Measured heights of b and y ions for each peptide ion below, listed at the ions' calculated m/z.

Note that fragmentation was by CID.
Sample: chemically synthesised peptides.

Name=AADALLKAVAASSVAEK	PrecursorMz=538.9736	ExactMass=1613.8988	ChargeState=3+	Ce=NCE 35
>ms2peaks
143.0815 : 1 (b2), 147.1128 : 1 (y1), 174.0999 : 1 (y3^2)
258.1085 : 12 (b3), 267.1501 : 1 (y5^2), 276.1554 : 4 (y2)
310.6661 : 5 (y6^2), 329.1456 : 9 (b4), 342.2080 : 4 (b7^2)
346.1847 : 12 (y7^2), 347.1925 : 18 (y3), 377.7265 : 8 (b8^2)
381.7032 : 23 (y8^2), 427.2607 : 45 (b9^2), 431.2375 : 12 (y9^2)
442.2296 : 22 (b5), 446.2609 : 14 (y4), 462.7793 : 41 (b10^2)
466.7560 : 7 (y10^2), 498.2979 : 43 (b11^2), 530.8035 : 16 (y11^2)
533.2930 : 20 (y5), 555.3137 : 23 (b6), 585.3299 : 5 (b13^2)
587.3455 : 31 (y12^2), 620.3250 : 100 (y6), 634.8641 : 8 (b14^2)
643.8876 : 37 (y13^2), 670.3826 : 18 (b15^2), 679.4061 : 18 (y14^2)
683.4086 : 11 (b7), 691.3621 : 69 (y7), 734.9039 : 13 (b16^2)
736.9196 : 88 (y15^2), 754.4457 : 43 (b8), 762.3992 : 83 (y8)
772.4381 : 5 (y16^2), 853.5142 : 40 (b9), 861.4677 : 2 (y9)
924.5513 : 18 (b10), 932.5048 : 3 (y10), 995.5884 : 4 (b11)
1060.5997 : 1 (y11), 1082.6205 : 1 (b12), 1169.6525 : 1 (b13)
1173.6837 : 1 (y12), 1268.7208 : 1 (b14)
//

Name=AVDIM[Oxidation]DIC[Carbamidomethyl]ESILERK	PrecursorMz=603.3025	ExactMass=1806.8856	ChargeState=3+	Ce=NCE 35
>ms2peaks
171.1128 : 1 (b2), 273.1739 : 1 (y4^2), 286.1397 : 1 (b3)
303.2139 : 1 (y2), 373.2320 : 1 (y6^2), 399.2238 : 1 (b4)
432.2565 : 1 (y3), 437.7533 : 1 (y7^2), 517.7686 : 1 (y8^2)
545.3406 : 1 (y4), 631.8241 : 3 (y10^2), 658.4246 : 1 (y5)
661.2861 : 1 (b6), 705.3418 : 11 (y11^2), 745.4567 : 1 (y6)
761.8839 : 9 (y12^2), 774.3702 : 1 (b7), 819.3973 : 100 (y13^2)
831.3973 : 1 (b14^2), 868.9315 : 1 (y14^2), 874.4993 : 1 (y7)
934.4009 : 1 (b8), 1034.5299 : 1 (y8), 1063.4435 : 1 (b9)
1147.6140 : 1 (y9), 1150.4755 : 1 (b10), 1263.5596 : 1 (b11)
//

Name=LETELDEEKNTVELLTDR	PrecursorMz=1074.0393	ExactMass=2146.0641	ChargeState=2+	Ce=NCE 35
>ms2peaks
344.1816 : 4 (b3), 391.1936 : 19 (y3), 473.2242 : 4 (b4)
504.2776 : 24 (y4), 586.3083 : 5 (b5), 601.2828 : 3 (b10^2)
617.3617 : 53 (y5), 659.3541 : 1 (y11^2), 701.3352 : 12 (b6)
701.3408 : 12 (b12^2), 746.4043 : 63 (y6), 765.8621 : 5 (b13^2)
781.3889 : 11 (y13^2), 822.4042 : 2 (b14^2), 830.3778 : 13 (b7)
837.9308 : 38 (y14^2), 845.4727 : 41 (y7), 902.4521 : 21 (y15^2)
929.4700 : 5 (b16^2), 946.5204 : 54 (y8), 952.9760 : 88 (y16^2)
959.4204 : 17 (b8), 1017.4973 : 20 (y17^2), 1060.5634 : 100 (y9)
1087.5154 : 3 (b9), 1188.6583 : 78 (y10), 1201.5583 : 11 (b10)
1302.6060 : 5 (b11), 1317.7009 : 52 (y11), 1401.6744 : 15 (b12)
1446.7434 : 71 (y12), 1530.7169 : 22 (b13), 1561.7704 : 47 (y13)
1643.8010 : 9 (b14), 1674.8545 : 12 (y14), 1756.8851 : 14 (b15)
1803.8971 : 2 (y15), 1857.9327 : 6 (b16), 1904.9447 : 2 (y16)
1972.9597 : 23 (b17)
//

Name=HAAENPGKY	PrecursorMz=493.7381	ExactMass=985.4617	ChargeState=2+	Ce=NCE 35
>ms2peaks
182.0812 : 14 (y1), 209.1033 : 46 (b2), 262.1166 : 4 (b5^2)
280.1404 : 9 (b3), 310.1761 : 15 (y2), 339.1537 : 9 (b7^2)
367.1976 : 2 (y3), 403.2012 : 14 (b8^2), 409.1830 : 22 (b4)
464.2504 : 35 (y4), 523.2260 : 81 (b5), 578.2933 : 23 (y5)
620.2787 : 9 (b6), 677.3002 : 100 (b7), 707.3359 : 9 (y6)
778.3730 : 57 (y7), 805.3951 : 8 (b8), 849.4101 : 18 (y8)
//

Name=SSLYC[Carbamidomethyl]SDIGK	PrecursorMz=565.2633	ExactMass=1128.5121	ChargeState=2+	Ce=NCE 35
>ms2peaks
175.0713 : 9 (b2), 204.1343 : 7 (y2), 260.1423 : 2 (y5^2)
288.1554 : 11 (b3), 317.2183 : 8 (y3), 340.1576 : 1 (y6^2)
421.6893 : 9 (y7^2), 432.2453 : 6 (y4), 451.2187 : 13 (b4)
478.2313 : 54 (y8^2), 519.2773 : 21 (y5), 521.7473 : 10 (y9^2)
611.2494 : 5 (b5), 679.3079 : 67 (y6), 698.2814 : 3 (b6)
813.3083 : 23 (b7), 842.3713 : 100 (y7), 926.3924 : 10 (b8)
955.4553 : 29 (y8), 983.4139 : 9 (b9), 1042.4874 : 1 (y9)
//

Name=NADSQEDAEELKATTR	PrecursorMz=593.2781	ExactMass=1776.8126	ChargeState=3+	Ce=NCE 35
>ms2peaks
175.1190 : 1 (y1), 186.0873 : 4 (b2), 189.1108 : 1 (y3^2)
276.1666 : 1 (y2), 301.1143 : 4 (b3), 345.2189 : 1 (y6^2)
377.2143 : 1 (y3), 388.1463 : 2 (b4), 409.7402 : 1 (y7^2)
448.2514 : 2 (y4), 474.2614 : 2 (y8^2), 509.7800 : 2 (y9^2)
516.2049 : 3 (b5), 567.2935 : 14 (y10^2), 576.3464 : 19 (y5)
631.8148 : 16 (y11^2), 645.2474 : 2 (b6), 689.4304 : 1 (y6)
695.8441 : 15 (y12^2), 701.3101 : 2 (b13^2), 739.3601 : 36 (y13^2)
760.2744 : 2 (b7), 796.8735 : 100 (y14^2), 802.3577 : 1 (b15^2)
818.4730 : 1 (y7), 831.3115 : 1 (b8), 832.3921 : 5 (y15^2)
947.5156 : 1 (y8), 960.3541 : 1 (b9), 1018.5527 : 1 (y9)
1089.3967 : 1 (b10), 1202.4807 : 1 (b11), 1262.6223 : 1 (y11)
1330.5757 : 1 (b12)
//

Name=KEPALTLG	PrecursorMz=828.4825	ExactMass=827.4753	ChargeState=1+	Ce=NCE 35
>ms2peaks
258.1448 : 6 (b2), 290.1711 : 1 (y3), 355.1976 : 2 (b3)
403.2551 : 2 (y4), 426.2347 : 6 (b4), 474.2922 : 1 (y5)
539.3188 : 40 (b5), 571.3450 : 99 (y6), 640.3665 : 38 (b6)
700.3876 : 9 (y7), 753.4505 : 100 (b7)
//

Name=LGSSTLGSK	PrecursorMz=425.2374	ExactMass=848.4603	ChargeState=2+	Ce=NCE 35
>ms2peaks
147.1128 : 2 (y1), 171.1128 : 33 (b2), 202.6288 : 1 (y4^2)
234.1448 : 3 (y2), 258.1448 : 10 (b3), 291.1663 : 12 (y3)
340.1847 : 8 (y7^2), 345.1768 : 2 (b4), 368.6954 : 1 (y8^2)
404.2504 : 8 (y4), 446.2245 : 2 (b5), 505.2980 : 14 (y5)
559.3086 : 3 (b6), 592.3301 : 21 (y6), 616.3301 : 1 (b7)
679.3621 : 100 (y7), 703.3621 : 1 (b8), 736.3835 : 68 (y8)
//

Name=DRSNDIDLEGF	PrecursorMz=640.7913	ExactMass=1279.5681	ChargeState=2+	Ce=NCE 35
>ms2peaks
223.1077 : 28 (y2), 272.1353 : 2 (b2), 351.1643 : 1 (b6^2)
352.1503 : 15 (y3), 359.1674 : 1 (b3), 408.6778 : 1 (b7^2)
465.2198 : 18 (b8^2), 465.2344 : 18 (y4), 473.2103 : 5 (b4)
529.7411 : 32 (b9^2), 558.2518 : 53 (b10^2), 580.2613 : 37 (y5)
583.2778 : 6 (y10^2), 588.2372 : 7 (b5), 693.3454 : 6 (y6)
701.3213 : 64 (b6), 808.3723 : 2 (y7), 816.3483 : 27 (b7)
922.4153 : 1 (y8), 929.4323 : 59 (b8), 1009.4473 : 3 (y9)
1058.4749 : 100 (b9), 1115.4963 : 24 (b10), 1165.5483 : 1 (y10)
//

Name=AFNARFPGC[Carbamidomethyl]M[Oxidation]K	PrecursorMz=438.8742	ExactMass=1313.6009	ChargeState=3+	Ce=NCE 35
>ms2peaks
147.1128 : 1 (y1), 219.1128 : 12 (b2), 227.5931 : 1 (y3^2)
256.1038 : 1 (y4^2), 280.6506 : 1 (b5^2), 294.1482 : 1 (y2)
304.6302 : 5 (y5^2), 333.1557 : 2 (b3), 354.1848 : 3 (b6^2)
378.1644 : 1 (y6^2), 402.7112 : 2 (b7^2), 404.1928 : 2 (b4)
431.2219 : 1 (b8^2), 454.1789 : 1 (y3), 456.2149 : 3 (y7^2)
491.7335 : 17 (y8^2), 511.2003 : 2 (y4), 511.2373 : 2 (b9^2)
548.7549 : 100 (y9^2), 560.2939 : 1 (b5), 584.7549 : 1 (b10^2)
608.2531 : 5 (y5), 622.2892 : 6 (y10^2), 707.3624 : 2 (b6)
755.3215 : 1 (y6), 804.4152 : 1 (b7), 982.4597 : 1 (y8)
//